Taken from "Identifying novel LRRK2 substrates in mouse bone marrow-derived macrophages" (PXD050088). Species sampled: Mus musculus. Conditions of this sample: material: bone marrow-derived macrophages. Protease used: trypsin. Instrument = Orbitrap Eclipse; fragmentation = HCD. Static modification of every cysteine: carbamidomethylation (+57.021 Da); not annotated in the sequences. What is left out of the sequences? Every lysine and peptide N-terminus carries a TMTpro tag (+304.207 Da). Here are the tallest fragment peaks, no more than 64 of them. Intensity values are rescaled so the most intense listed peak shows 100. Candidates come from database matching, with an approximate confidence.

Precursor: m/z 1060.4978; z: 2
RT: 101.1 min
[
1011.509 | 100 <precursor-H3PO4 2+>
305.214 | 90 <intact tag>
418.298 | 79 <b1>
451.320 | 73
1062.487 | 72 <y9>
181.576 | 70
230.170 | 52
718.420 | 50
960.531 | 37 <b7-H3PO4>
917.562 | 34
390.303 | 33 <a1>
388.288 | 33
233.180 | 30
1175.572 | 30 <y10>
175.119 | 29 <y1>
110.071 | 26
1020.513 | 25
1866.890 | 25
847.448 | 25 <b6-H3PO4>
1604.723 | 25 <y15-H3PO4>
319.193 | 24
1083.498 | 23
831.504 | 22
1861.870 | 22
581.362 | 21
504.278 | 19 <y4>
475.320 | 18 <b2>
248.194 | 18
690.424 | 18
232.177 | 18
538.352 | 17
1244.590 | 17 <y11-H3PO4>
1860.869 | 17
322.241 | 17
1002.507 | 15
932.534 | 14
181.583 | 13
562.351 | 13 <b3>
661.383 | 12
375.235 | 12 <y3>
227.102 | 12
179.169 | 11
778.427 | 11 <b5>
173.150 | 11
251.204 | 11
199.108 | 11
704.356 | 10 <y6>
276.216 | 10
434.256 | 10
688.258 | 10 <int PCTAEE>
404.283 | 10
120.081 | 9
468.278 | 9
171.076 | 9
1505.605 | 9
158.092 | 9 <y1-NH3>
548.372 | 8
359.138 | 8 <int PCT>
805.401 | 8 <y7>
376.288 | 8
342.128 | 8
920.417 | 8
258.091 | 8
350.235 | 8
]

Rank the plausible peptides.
{"LGSSES[+79.9663]LPCTAEELSR": 0.99}

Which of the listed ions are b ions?
b1, b2, b3 and b5.